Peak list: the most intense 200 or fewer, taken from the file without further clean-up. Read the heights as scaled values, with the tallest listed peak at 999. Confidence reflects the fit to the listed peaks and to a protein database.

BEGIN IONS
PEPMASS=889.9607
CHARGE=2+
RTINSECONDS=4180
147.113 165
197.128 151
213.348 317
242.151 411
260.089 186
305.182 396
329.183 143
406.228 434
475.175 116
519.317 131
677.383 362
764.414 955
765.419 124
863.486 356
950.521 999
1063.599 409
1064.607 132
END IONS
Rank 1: GALSDGSQLSVSGTLTGTK
P(correct): 99%
Molecular formula: C73H127N21O30
Matched intensity: 90%
Assignments: 950.521 is y10, 764.414 is y8, 406.228 is y4, 242.151 is b3, 1063.599 is y11, 305.182 is y3, 677.383 is y7, 863.486 is y9, 260.089 is internal SDG, 147.113 is y1, 329.183 is b4, 1064.607 is y11 13C, 519.317 is y5, 765.419 is y8 13C

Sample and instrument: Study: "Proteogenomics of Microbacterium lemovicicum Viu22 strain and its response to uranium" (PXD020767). Source species: Microbacterium sp. LEw-1055. Sample conditions: strain: Viu22. The protease here was trypsin. The spectra were recorded on Q Exactive HF.